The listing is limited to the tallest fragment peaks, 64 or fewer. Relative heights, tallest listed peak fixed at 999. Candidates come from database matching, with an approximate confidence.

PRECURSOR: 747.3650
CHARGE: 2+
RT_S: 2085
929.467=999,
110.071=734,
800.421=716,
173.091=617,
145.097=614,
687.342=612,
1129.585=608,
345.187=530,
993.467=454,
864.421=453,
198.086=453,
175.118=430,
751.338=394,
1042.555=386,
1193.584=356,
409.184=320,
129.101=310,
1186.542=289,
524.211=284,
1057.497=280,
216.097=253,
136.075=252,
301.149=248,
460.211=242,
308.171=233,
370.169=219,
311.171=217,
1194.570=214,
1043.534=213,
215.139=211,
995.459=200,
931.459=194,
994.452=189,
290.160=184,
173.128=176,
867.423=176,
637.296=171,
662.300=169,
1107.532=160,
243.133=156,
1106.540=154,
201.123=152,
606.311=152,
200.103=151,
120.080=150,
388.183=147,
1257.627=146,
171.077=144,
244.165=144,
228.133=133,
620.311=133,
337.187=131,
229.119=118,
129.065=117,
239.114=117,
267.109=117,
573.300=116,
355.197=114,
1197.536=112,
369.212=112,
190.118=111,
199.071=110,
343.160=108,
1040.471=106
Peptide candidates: {"TAQSLEINLDSM[+15.9949]R": "99%"}
Mods: oxidation on M12
Intensity explained: 54%
Fragment matches: 929.467: y8-CH4SO | 800.421: y7-CH4SO | 173.091: b2 | 145.097: a2 | 687.342: y6-CH4SO | 1129.585: y10-CH4SO | 345.187: y3-CH4SO | 993.467: y8 | 864.421: y7 | 175.118: y1 | 751.338: y6 | 1042.555: y9-CH4SO | 1193.584: y10 | 409.184: y3 | 524.211: y4 | 301.149: b3 | 460.211: y4-CH4SO | 370.169: b4-H2O | 637.296: y5 | 1106.540: y9 | 388.183: b4 | 573.300: y5-CH4SO | 343.160: NLD internal

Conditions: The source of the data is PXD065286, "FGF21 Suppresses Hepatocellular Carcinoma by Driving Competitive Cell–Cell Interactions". Sampled organism(s): Canis lupus familiaris. The sample: strain: MDCK; material: cells; genotype: FLAG-tagged ASK1 stable expression with tetracycline-inducible Scrib shRNA; extract: biotin switch, anti-FLAG immunoprecipitation of ASK1, trypsin digest. Digestion enzyme: trypsin. The mass spectrometer was Q Exactive.